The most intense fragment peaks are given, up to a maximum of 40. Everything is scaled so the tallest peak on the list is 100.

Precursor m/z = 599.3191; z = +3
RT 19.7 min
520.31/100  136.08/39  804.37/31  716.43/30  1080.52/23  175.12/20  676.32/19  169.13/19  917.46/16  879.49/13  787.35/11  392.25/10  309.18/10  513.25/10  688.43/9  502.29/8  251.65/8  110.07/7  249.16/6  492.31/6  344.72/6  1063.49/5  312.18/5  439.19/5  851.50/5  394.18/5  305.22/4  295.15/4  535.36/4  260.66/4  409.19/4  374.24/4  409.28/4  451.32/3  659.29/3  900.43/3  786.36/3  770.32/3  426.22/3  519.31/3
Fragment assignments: 175.12 y(1)+, 312.18 y(2)+, 426.22 y(3)+, 513.25 y(4)+, 676.32 y(5)+, 804.37 y(6)+, 917.46 y(7)+, 1080.52 y(8)+, 392.25 b(1)+, 520.31 b(2)+, 716.43 b(4)+, 879.49 b(5)+, 295.15 y(2)-NH3+, 409.19 y(3)-NH3+, 659.29 y(5)-NH3+, 786.36 y(6)-H2O+, 787.35 y(6)-NH3+, 394.18 y(6)-NH3++, 900.43 y(7)-NH3+, 1063.49 y(8)-NH3+, 502.29 b(2)-H2O+, 492.31 a(2)+, 688.43 a(4)+, 851.50 a(5)+, 110.07 H immonium, 136.08 Y immonium, 305.22 whole tag
Peptide candidates:
* [+304.2071]-SQPVYIQYSNHR, high, 99%
Modified residues: a TMTpro tag on the N-terminus | Chemical formula: C74[13C]7H123N21[15N]2O23 | Theoretical neutral mass: 1794.9338 Da | Intensity explained: 83% | Source protein: Polypyrimidine tract-binding protein 3 (PTBP3, O95758) | Protein positions: 123-134 | Observed mass: 1794.935 Da | Order not fixed by the main ion series: P3-V4

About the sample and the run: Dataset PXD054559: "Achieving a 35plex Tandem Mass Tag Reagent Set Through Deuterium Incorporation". Sample origin: Homo sapiens. Experimental condition: material: cells. Enzyme: trypsin. Ion dissociation was performed by HCD.